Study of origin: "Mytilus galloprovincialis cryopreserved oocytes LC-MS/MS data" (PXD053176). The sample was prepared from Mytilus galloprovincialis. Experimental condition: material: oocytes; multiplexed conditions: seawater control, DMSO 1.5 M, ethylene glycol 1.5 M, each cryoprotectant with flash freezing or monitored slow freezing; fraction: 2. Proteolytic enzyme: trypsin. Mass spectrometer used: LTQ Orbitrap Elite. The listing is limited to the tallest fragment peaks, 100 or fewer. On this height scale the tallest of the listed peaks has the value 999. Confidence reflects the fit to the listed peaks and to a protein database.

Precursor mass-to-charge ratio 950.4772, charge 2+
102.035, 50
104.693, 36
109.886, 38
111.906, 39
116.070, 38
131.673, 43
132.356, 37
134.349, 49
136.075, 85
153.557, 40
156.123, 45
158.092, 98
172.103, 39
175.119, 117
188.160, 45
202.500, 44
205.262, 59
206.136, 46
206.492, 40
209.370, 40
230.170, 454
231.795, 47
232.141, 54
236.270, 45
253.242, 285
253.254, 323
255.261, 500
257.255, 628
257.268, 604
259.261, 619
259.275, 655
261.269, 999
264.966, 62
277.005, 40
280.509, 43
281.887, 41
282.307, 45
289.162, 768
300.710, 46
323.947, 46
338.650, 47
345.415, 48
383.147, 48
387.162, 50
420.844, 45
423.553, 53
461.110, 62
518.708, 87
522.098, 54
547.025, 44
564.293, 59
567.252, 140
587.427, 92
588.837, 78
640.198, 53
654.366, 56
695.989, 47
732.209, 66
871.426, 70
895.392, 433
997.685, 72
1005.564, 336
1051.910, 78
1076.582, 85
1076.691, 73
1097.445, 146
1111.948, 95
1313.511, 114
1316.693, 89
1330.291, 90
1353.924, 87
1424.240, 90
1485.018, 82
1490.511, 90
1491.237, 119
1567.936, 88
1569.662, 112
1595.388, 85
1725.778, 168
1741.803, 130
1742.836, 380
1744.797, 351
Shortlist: {"[TMT6plex]-K[TMT6plex]SESDAQEYDGGR": "99%"}
Chemical formula: C73[13C]8H128N20[15N]2O30
Intensity explained: 24%
Bond coverage: 7 of 12
Protein: protein disulfide-isomerase (MGAL_10B043772, A0A8B6FXU3)
Taxon: Mytilus galloprovincialis
Neutral mass: 1898.940 Da
Order not fixed by the main ion series: S2-E3, S4-D5, A6-E8, Y9-D10
Assigned peaks: 136.075 = Y immonium; 158.092 = y_1-NH3; 175.119 = y_1; 230.170 = cleaved tag; 232.141 = y_2; 289.162 = y_3; 387.162 = y_4-NH3; 567.252 = y_5; 587.427 = b_1; 895.392 = y_8; 1005.564 = b_5; 1097.445 = y_10; 1313.511 = y_12